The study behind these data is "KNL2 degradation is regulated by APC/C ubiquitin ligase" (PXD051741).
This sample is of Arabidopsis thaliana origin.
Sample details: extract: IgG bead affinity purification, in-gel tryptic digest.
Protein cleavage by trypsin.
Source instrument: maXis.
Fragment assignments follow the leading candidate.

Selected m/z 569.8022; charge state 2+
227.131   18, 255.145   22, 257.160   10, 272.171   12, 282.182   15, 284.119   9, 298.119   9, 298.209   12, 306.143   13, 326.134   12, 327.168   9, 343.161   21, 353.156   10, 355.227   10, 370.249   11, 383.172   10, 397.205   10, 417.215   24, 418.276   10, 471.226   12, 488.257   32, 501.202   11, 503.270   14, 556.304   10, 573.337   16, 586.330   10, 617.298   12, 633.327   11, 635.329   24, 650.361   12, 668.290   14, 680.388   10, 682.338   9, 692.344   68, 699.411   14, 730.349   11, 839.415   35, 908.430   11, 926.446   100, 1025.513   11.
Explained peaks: 417.215 is y4+ | 488.257 is y5+ +A | 635.329 is y6+ +F | 692.344 is y7+ +G | 839.415 is y8+ +F | 926.446 is y9+ +S | 1025.513 is y10+ +V | 471.226 is y5-NH3+ | 908.430 is y9-H2O+ | 282.182 is b3-H2O+
Candidate sequences:
1. LVSFGFAGQGR | confident
Modifications: none; Share of listed intensity explained: 48%; Bond coverage: 7 of 10; Protein match: Fe-S cluster assembly factor HCF101, chloroplastic (HCF101, Q6STH5); Position in protein: 250-260; Organism: Arabidopsis thaliana; Measured neutral mass: 1137.590 Da